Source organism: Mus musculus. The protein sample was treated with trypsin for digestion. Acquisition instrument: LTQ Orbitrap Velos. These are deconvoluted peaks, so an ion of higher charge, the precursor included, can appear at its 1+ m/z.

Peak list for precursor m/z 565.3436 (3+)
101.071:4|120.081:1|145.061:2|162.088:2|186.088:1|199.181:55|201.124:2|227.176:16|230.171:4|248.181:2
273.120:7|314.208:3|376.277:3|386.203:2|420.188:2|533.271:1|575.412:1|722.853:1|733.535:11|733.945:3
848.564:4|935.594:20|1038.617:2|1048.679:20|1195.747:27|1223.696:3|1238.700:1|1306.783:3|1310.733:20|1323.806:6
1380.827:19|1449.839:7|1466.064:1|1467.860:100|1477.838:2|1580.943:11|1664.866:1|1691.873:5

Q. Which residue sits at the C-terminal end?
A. Lysine (K).

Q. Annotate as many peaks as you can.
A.
ion	m/z
y1 +K(+229.16)	376.277
y2 +K(+229.16)	733.535
y3 +D	848.564
y4 +S	935.594
y5 +L	1048.679
y6 +F	1195.747
y7 +Q	1323.806
y8 +G	1380.827
y9 +S	1467.860
y10 +I	1580.943
b2 +II	227.176
b3 +S	314.208
y7-NH3	1306.783
y9-H2O	1449.839
a2	199.181
SG internal	145.061
GQ internal	186.088
IS internal	201.124
SGQ internal	273.120
ISGQ internal	386.203
SGQF internal	420.188
imm(Q)	101.071
imm(F)	120.081
whole tag	230.171

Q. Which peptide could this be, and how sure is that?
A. IISGQFLSDK(+229.16)K(+229.16)
Conf.: 90%

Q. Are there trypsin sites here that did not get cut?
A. The missed-cleavage count is 1, with no cut after K10.

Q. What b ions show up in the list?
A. b2 and b3.